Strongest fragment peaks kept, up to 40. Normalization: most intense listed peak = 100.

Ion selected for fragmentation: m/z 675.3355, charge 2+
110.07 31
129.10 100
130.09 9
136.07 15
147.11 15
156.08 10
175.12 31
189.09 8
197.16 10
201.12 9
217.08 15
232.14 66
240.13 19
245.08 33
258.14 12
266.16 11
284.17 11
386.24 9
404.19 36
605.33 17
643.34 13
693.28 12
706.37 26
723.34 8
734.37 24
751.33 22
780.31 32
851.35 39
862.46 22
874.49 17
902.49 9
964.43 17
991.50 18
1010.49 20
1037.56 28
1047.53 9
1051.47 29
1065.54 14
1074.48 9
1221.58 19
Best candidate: KGLSLASSSDGDGR
Est. probability: 99%
Other contenders: none in contention
Molecular formula: C53H92N18O23 | Monoisotopic mass: 1348.6583 Da | Intensity explained: 38% | Neutral mass: 1348.656 Da
Assignments:
175.12	y1
232.14	y2
240.13	internal GLS-18
258.14	internal GLS
386.24	b4
404.19	y4
693.28	y7
780.31	y8
851.35	y9
964.43	y10
1051.47	y11
1221.58	y13

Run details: Ions fragmented via HCD. Sample: chemically synthesised peptides.